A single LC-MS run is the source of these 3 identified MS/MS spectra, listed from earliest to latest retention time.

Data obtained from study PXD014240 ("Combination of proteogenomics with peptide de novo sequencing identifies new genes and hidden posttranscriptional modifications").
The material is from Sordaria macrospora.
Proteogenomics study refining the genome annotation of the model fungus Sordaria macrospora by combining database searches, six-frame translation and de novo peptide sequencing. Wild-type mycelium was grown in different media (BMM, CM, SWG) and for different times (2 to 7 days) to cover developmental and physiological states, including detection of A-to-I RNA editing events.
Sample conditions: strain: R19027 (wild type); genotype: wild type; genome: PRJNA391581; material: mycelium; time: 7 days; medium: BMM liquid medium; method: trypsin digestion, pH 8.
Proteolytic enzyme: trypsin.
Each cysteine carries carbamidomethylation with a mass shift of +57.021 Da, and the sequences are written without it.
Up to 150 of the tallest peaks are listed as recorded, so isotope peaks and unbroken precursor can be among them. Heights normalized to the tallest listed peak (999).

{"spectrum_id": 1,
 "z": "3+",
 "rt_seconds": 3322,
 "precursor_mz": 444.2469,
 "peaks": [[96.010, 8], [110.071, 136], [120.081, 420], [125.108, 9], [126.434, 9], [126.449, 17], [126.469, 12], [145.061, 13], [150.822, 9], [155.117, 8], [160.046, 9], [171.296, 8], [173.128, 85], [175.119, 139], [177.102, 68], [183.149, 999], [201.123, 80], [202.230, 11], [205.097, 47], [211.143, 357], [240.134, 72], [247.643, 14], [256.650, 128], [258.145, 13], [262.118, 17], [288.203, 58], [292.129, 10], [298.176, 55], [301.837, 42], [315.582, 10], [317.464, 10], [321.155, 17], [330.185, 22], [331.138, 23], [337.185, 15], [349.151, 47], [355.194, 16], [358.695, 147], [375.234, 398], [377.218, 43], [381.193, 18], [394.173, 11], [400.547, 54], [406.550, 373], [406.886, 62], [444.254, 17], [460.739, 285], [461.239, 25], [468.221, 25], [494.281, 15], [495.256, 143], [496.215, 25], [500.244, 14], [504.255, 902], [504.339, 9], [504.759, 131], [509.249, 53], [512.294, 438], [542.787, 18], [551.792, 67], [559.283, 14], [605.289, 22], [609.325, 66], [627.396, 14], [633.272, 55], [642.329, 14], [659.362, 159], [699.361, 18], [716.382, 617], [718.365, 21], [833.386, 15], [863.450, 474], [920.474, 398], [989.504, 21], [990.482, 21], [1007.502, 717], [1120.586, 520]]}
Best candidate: LPLSGFGFHSLR (very strong, 99%)
Chemical formula: C63H95N17O15; Monoisotopic mass: 1329.7194 Da; Explained intensity: 93%; Source protein: NADH-cytochrome b5 reductase (SMACR_03076, A0A8S8ZR34); Position in protein: 73-84
Peak assignments: y1 +R = 175.119; y2 +L = 288.203; y3 +S = 375.234; y4 +H = 512.294; y4 2+ = 256.650; y5 +F = 659.362; y5 2+ = 330.185; y6 +G = 716.382; y6 2+ = 358.695; y7 +F = 863.450; y8 +G = 920.474; y8 2+ = 460.739; y9 +S = 1007.502; y9 2+ = 504.255; y10 +L = 1120.586; y11 2+ +P = 609.325; y11 3+ = 406.550; b2 +LP = 211.143; y4-H2O = 494.281; y4-H2O 2+ = 247.643; y5-NH3 = 642.329; y6-NH3 = 699.361; y9-NH3 = 990.482; y9-H2O 2+ = 495.256; y10-H2O 2+ = 551.792; a2 = 183.149; int SG = 145.061; int LS-CO = 173.128; int GF-CO = 177.102; int LS = 201.123; int GF = 205.097; int LSG-H2O = 240.134; int LSG = 258.145; int GFG = 262.118; int SGF = 292.129; int PLS = 298.176; int SGFG = 349.151; int PLSG = 355.194; int PLSGFG = 559.283; imm H = 110.071; imm F = 120.081; y11 3+ isotope = 406.886; y8 2+ isotope = 461.239; y9 2+ isotope = 504.759

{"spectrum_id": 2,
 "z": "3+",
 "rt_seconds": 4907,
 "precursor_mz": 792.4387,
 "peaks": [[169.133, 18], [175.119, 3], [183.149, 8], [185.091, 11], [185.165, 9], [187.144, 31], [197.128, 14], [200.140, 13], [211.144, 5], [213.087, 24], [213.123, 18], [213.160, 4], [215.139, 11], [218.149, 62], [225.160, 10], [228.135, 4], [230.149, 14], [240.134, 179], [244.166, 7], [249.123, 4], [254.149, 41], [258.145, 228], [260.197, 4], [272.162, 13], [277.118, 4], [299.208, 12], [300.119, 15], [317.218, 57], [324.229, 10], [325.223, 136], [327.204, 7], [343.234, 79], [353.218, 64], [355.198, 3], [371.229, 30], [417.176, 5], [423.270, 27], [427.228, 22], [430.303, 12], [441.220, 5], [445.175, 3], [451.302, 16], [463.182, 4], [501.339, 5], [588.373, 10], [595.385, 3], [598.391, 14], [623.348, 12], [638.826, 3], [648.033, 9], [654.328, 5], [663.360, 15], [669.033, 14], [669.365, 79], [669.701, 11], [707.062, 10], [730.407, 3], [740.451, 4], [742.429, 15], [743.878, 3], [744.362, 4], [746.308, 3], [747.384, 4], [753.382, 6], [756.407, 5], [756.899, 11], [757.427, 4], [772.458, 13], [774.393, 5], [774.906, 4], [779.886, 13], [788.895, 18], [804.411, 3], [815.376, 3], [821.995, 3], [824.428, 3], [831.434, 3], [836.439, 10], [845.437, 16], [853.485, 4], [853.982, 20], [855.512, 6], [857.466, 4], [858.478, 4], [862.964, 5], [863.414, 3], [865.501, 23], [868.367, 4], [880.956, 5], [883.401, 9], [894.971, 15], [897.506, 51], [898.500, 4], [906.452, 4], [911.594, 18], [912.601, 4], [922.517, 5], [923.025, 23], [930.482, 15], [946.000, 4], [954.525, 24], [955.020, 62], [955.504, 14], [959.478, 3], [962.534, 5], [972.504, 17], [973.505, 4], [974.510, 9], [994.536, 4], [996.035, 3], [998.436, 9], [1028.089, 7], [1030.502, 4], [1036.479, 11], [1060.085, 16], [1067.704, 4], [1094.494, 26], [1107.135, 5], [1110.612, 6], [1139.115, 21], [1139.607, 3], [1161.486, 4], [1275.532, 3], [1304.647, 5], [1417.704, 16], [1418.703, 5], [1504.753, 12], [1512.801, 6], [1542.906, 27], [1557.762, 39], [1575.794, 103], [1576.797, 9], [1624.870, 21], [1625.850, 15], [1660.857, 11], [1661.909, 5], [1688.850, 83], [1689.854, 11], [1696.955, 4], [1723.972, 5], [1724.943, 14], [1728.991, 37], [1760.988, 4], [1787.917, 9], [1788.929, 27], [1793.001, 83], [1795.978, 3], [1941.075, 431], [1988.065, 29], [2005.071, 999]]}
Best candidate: VGTLPDSYSQM[Oxidation]LRPILSAIVAK (strong, 90%)
Chemical formula: C106H179N27O32S; Monoisotopic mass: 2374.2930 Da; Explained intensity: 64%; Source protein: Exportin-T (SMACR_02296, A0A8S8ZLK7); Position in protein: 387-408
Peak assignments: y2 +AK = 218.149; y3 +V = 317.218; y4 +I = 430.303; y5 +A = 501.339; y6 +S = 588.373; y9 +PIL = 911.594; y10 +R = 1067.704; y14 = 1542.906; y15 2+ +Y = 853.485; y16 +S = 1793.001; y17 2+ +D = 954.525; y18 +P = 2005.071; b3 +VGT = 258.145; b4 +L = 371.229; y2-H2O = 200.140; y3-H2O = 299.208; y16-CH4SO = 1728.991; y17-CH4SO 2+ = 922.517; y17-NH3 2+ = 946.000; y18-CH4SO = 1941.075; y18-NH3 = 1988.065; y18-NH3 2+ = 994.536; b3-H2O = 240.134; b4-H2O = 353.218; a3 = 230.149; a4 = 343.234; int LP-CO = 183.149; int PD-CO = 185.091; int IV-CO = 185.165; int TL-CO = 187.144; int TL-H2O = 197.128; int LP = 211.144; int PD = 213.087; int IV = 213.160; int TL = 215.139; int GTL-H2O = 254.149; int GTL = 272.162; int PDS = 300.119; int PIL = 324.229; int PDSY = 463.182; int PILSAI = 595.385; y9 isotope = 912.601

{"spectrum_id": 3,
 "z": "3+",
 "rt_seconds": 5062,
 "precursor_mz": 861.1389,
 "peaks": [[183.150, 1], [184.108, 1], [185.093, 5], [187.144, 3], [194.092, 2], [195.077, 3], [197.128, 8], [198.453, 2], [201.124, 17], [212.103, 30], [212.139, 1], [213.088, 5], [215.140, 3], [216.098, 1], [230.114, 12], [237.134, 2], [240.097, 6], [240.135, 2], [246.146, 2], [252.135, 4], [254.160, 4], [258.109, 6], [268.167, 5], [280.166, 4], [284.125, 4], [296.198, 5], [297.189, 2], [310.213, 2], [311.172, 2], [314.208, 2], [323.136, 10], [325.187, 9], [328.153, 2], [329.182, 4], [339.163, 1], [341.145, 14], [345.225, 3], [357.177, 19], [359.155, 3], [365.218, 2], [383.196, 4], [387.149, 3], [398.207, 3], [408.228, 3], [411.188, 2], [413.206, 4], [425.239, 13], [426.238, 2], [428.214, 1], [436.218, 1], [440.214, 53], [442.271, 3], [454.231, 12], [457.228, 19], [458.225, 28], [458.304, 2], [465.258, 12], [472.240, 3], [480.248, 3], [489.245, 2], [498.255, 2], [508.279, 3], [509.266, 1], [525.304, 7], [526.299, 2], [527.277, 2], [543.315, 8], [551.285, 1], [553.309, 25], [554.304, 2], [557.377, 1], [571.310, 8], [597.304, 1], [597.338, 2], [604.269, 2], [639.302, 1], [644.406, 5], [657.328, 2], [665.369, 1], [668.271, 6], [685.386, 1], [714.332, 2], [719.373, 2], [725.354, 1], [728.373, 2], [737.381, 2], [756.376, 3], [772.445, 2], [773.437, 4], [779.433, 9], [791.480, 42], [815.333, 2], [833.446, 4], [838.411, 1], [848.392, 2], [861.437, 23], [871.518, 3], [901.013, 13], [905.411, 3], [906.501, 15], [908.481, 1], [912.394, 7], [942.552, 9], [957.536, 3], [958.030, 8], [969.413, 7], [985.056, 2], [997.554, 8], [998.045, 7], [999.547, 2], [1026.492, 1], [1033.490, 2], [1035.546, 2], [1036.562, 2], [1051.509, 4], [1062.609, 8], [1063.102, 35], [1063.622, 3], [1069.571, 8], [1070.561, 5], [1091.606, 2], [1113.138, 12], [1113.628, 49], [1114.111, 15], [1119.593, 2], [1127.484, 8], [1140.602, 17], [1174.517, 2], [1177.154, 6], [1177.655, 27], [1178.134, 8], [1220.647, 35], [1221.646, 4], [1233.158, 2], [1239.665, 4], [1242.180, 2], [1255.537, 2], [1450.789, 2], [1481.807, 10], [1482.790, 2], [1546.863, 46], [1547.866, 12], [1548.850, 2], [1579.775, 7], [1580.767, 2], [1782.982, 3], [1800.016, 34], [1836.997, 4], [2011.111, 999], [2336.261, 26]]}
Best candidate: VEQTIPNPRPPLVAYDFSVLGIR (strong, 90%)
Chemical formula: C119H189N31O33; Monoisotopic mass: 2580.4064 Da; Explained intensity: 73%; Source protein: Quinate repressor protein (SMACR_01785, A0A8S9A5Q0); Position in protein: 392-414
Peak assignments: y3 +GIR = 345.225; y4 +L = 458.304; y5 +V = 557.377; y6 +S = 644.406; y7 +F = 791.480; y8 +D = 906.501; y9 +Y = 1069.571; y10 +A = 1140.602; y11 +V = 1239.665; y14 +PPL = 1546.863; y16 +PR = 1800.016; y17 2+ +N = 957.536; y18 +P = 2011.111; y19 2+ +I = 1062.609; y20 2+ +T = 1113.138; y21 2+ +Q = 1177.154; b3 +VEQ = 357.177; b4 +T = 458.225; b5 +I = 571.310; b9 = 1035.546; y16-NH3 = 1782.982; y18-NH3 2+ = 997.554; y21-NH3 = 2336.261; y22-NH3 2+ = 1233.158; b3-H2O = 339.163; b4-H2O = 440.214; a2 = 201.124; a3 = 329.182; a5 = 543.315; int PN-CO = 184.108; int TI-CO = 187.144; int TI-H2O = 197.128; int PN = 212.103; int TI = 215.140; int QT = 230.114; int EQ-H2O = 240.097; int PR = 254.160; int EQ = 258.109; int PLV = 310.213; int IPN = 325.187; int EQT-H2O = 341.145; int EQT = 359.155; int TIPN = 426.238; int PNPR = 465.258; int EQTI = 472.240; y14 isotope = 1547.866